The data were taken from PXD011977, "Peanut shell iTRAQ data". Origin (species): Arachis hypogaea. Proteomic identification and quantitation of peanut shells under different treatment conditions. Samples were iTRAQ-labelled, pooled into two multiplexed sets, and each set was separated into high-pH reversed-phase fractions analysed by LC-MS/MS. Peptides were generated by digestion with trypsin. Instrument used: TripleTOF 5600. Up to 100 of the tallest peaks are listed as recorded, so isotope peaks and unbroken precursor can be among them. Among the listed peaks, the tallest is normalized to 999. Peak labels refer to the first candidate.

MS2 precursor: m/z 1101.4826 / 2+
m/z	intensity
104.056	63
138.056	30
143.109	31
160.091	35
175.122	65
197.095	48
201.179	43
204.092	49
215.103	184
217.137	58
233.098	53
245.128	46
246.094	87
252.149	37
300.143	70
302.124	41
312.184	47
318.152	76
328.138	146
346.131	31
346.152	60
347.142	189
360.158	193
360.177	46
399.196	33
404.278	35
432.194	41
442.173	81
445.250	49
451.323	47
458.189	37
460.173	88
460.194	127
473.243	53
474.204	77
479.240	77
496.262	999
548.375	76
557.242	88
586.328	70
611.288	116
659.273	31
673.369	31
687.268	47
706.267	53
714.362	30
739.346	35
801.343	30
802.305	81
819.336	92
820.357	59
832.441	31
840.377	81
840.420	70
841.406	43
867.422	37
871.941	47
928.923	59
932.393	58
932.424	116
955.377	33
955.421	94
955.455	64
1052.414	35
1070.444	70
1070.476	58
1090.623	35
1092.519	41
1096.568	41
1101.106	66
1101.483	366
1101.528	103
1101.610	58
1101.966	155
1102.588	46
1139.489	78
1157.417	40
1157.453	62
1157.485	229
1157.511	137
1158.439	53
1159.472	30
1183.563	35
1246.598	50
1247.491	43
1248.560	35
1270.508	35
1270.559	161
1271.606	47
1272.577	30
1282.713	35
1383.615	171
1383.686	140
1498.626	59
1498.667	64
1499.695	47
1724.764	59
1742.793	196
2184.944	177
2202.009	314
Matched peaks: {"175.122": "y1", "312.184": "y2", "496.262": "y4", "611.288": "y5", "739.346": "y6", "955.421": "y8", "1070.444": "y9", "1157.485": "y10", "1270.559": "y11", "1498.667": "y13", "1742.793": "y15", "928.923": "y16^2", "215.103": "b2", "460.194": "b4", "557.242": "b5", "819.336": "b7", "932.424": "b8", "479.240": "y4-NH3", "1139.489": "y10-H2O", "1724.764": "y15-H2O", "197.095": "b2-H2O", "328.138": "b3-H2O", "442.173": "b4-H2O", "687.268": "b6-NH3", "802.305": "b7-NH3", "318.152": "a3", "432.194": "a4", "245.128": "internal PF", "360.158": "internal PFD", "473.243": "internal PFDL"}
Proposed peptide: [Acetyl]-ATMNPFDLLSDDTQDPSHR, probability 99%
PTMs: acetylation on the N-terminus; Elemental formula: C92H140N26O35S; Monoisotopic mass: 2200.9695 Da; Precursor error: -8.6 ppm; Observed mass: 2200.951 Da